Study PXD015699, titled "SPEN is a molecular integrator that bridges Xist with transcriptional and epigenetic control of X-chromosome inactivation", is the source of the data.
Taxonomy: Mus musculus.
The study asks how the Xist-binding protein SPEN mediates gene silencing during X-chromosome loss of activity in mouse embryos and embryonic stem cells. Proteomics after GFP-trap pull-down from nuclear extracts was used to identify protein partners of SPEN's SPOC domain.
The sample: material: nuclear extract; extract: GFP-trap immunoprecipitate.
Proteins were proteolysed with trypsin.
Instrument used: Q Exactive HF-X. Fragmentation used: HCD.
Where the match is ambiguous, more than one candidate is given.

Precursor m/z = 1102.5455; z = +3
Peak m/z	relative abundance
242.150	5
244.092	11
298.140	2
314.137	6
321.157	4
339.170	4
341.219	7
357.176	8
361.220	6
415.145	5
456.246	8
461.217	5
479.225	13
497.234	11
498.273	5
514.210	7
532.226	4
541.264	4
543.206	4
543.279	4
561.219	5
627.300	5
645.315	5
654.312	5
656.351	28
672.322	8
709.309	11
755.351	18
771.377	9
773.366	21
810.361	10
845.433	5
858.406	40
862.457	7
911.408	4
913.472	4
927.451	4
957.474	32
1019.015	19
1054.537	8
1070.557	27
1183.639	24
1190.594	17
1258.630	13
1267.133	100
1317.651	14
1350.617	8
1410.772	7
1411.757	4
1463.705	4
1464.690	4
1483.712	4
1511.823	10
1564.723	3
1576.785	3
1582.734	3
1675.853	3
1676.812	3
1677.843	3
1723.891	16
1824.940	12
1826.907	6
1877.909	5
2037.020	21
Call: VLQDSETPGPSSAPDTPDTGAVLLVSDGTHSVR
Probability: 99%
Mods: none | Chemical formula: C139H225N39O54 | Theoretical neutral mass: 3304.6059 Da | Explained intensity: 78% | Cleavages seen: 20 of 32 | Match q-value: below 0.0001 | Protein's organism: Mus musculus | Observed mass: 3304.615 Da
Assigned peaks:
| m/z | ion |
|---|---|
| 242.150 | internal LQ |
| 244.092 | internal QD |
| 314.137 | internal PDT |
| 339.170 | internal PGPS |
| 341.219 | b3 |
| 357.176 | internal LQD |
| 361.220 | y3 |
| 456.246 | b4 |
| 497.234 | internal PGPSSA |
| 498.273 | y4 |
| 541.264 | internal PDTGAV |
| 543.279 | b5 |
| 654.312 | b6-18 |
| 656.351 | y6 |
| 672.322 | b6 |
| 755.351 | b7-18 |
| 771.377 | y7 |
| 773.366 | b7 |
| 858.406 | y8 |
| 862.457 | y17^2 |
| 927.451 | b9 |
| 957.474 | y9 |
| 1019.015 | y20^2 |
| 1054.537 | y21^2 |
| 1070.557 | y10 |
| 1183.639 | y11 |
| 1258.630 | y26-17^2 |
| 1267.133 | y26^2 |
| 1317.651 | y27^2 |
| 1410.772 | y14 |
| 1464.690 | b30-17^2 |
| 1511.823 | y15 |
| 1564.723 | b16-18 |
| 1582.734 | b16 |
| 1723.891 | y17 |
| 1824.940 | y18 |
| 2037.020 | y20 |